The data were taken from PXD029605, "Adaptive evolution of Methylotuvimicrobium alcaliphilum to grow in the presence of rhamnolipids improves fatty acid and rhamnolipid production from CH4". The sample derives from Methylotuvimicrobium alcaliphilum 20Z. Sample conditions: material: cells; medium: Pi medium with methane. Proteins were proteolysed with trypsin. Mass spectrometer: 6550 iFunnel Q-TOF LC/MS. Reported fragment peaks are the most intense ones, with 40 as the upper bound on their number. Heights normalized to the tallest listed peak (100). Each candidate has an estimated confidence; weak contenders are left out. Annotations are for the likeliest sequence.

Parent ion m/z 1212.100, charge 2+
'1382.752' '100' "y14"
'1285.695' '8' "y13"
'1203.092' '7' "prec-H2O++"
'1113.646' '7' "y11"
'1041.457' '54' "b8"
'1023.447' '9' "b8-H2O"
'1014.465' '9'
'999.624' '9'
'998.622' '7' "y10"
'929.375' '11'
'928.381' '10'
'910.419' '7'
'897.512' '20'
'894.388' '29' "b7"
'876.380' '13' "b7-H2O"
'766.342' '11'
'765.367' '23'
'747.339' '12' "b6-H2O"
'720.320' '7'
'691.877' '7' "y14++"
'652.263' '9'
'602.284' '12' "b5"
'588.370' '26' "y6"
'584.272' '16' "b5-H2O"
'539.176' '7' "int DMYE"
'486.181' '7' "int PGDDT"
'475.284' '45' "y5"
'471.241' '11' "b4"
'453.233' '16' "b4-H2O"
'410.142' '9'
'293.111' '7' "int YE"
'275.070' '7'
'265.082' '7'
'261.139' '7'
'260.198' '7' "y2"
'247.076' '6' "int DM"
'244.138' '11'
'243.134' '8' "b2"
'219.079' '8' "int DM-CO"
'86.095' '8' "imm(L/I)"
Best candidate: ELLDMYEFPGDDTPLVIGSALK 0.99
Mods: none | Formula: C110H171N23O36S | Calculated mass: 2422.1978 Da | Explained intensity: 74% | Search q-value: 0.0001 | Species: Methylotuvimicrobium alcaliphilum | Measured neutral mass: 2422.185 Da | Order not fixed by the main ion series: E1-L2, L3-D4, Y6-E7, G10-D11, T13-V16, G18-A20, L21-K22